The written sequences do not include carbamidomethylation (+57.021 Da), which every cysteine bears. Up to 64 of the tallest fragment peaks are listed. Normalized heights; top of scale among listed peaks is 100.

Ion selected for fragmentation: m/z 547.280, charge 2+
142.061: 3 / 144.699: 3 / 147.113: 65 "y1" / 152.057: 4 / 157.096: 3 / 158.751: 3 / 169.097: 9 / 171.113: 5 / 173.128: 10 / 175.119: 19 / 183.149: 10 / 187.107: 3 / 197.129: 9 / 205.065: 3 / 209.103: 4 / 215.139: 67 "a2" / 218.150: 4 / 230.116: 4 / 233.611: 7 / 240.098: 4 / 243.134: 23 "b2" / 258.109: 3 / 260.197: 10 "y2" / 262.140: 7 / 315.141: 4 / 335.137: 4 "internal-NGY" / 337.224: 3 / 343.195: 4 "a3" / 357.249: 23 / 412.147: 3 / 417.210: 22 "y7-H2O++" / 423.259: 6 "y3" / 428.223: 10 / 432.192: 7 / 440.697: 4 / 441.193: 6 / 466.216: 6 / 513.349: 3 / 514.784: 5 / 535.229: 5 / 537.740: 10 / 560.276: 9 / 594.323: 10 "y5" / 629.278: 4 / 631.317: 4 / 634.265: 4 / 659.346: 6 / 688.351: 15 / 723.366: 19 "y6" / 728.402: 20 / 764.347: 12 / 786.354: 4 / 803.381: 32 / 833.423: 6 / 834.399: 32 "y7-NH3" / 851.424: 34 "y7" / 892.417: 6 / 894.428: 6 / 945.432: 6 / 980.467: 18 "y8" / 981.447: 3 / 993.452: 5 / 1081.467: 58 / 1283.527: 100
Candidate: LEQENGYLK [confident]
PTMs: none | Elemental formula: C48H76N12O17 | Cleavages seen: 7 of 8 | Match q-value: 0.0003 | From protein: AMPK1_CBM domain-containing protein (CELE_F46H5.7, H2L049) | Location: 339-347 | Protein's organism: Caenorhabditis elegans | Residues whose order the peaks leave open: N5-G6

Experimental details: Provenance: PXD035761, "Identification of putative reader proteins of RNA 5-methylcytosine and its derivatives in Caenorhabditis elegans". Source species: Caenorhabditis elegans. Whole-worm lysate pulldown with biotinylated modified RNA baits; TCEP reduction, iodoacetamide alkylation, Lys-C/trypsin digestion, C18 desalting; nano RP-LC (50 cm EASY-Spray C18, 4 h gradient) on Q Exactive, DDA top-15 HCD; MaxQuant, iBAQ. Recorded for this sample: material: whole worm lysate, RNA bait pulldown; time: gravid adult; medium: NGM plates with E. coli HB101. Enzyme used for proteolysis: trypsin. Acquisition was done on Q Exactive. Multiply charged fragments may be listed at their singly charged m/z, since the data were charge-deconvoluted.